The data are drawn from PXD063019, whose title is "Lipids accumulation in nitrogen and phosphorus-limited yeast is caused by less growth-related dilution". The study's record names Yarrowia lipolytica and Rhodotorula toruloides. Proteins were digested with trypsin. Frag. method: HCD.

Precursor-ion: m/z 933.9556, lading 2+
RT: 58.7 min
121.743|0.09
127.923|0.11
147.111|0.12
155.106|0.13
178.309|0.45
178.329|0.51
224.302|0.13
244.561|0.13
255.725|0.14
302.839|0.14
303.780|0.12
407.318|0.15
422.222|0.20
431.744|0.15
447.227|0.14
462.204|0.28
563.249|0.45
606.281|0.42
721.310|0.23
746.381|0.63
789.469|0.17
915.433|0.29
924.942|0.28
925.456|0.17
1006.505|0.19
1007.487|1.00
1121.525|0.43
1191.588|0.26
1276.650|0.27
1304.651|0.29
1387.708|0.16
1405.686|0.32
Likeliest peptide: LRAEFEPYGQITSC(nem)K (prob. 99%)
Share of listed intensity explained: 44%
Backbone bonds with an ion: 7 of 14
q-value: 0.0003
Observed mass: 1865.897 Da
Order taken from the database: L1-E6, G9-Q10, S13-C14
Identified fragments:
147.111 → y_1
422.222 → b_7^2+
462.204 → y_3
563.249 → y_4
746.381 → b_6
924.942 → p-H2O^2+
925.456 → p-NH3^2+
1006.505 → b_8
1121.525 → y_9
1191.588 → b_10
1304.651 → b_11
1387.708 → b_12-H2O
1405.686 → b_12